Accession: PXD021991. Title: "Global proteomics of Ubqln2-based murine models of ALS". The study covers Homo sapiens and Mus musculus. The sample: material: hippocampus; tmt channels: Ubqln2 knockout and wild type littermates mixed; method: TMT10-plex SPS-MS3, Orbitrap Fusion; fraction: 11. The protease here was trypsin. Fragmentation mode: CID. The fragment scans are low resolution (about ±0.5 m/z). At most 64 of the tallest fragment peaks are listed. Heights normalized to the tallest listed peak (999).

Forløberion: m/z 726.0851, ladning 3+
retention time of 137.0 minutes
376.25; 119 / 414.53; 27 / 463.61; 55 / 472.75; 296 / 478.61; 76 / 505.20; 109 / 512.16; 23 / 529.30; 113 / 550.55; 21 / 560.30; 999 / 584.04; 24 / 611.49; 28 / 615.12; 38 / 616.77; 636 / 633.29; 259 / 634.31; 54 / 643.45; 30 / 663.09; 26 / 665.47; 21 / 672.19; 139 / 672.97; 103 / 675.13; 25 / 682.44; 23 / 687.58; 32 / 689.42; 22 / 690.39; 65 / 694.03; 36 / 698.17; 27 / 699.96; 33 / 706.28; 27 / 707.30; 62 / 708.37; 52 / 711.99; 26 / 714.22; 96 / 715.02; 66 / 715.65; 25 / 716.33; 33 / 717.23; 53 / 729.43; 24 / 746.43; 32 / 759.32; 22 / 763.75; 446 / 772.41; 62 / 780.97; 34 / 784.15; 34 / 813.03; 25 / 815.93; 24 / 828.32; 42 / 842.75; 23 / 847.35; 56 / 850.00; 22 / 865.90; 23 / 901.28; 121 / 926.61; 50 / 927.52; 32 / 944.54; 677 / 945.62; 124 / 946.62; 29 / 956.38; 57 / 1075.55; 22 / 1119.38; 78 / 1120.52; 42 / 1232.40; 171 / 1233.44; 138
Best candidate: [+229.1629]-QNGTVVQYLPTLQEK[+229.1629]
How sure: 99%
Also possible: none in contention
Elemental formula: C92[13C]8H164N22[15N]2O29 | Error: +1.4 ppm | Explained intensity: 73% | Backbone bonds with an ion: 9 of 14 | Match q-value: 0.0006
What each peak is:
- y1+, 376.25
- y6++, 472.75
- y2+, 505.20
- b3-NH3+, 512.16
- y7++ or b3+, 529.30
- b8++, 560.30
- b9++, 616.77
- y3+, 633.29
- y3+ 13C, 634.31
- y4+, 746.43
- b12-H2O++, 763.75
- b6+, 828.32
- y5+, 847.35
- b14++ or y14-H2O++, 901.28
- y6+, 944.54
- y6+ 13C, 945.62
- b7+, 956.38
- b8+, 1119.38
- b8+ 13C, 1120.52
- b9+, 1232.40
- b9+ 13C, 1233.44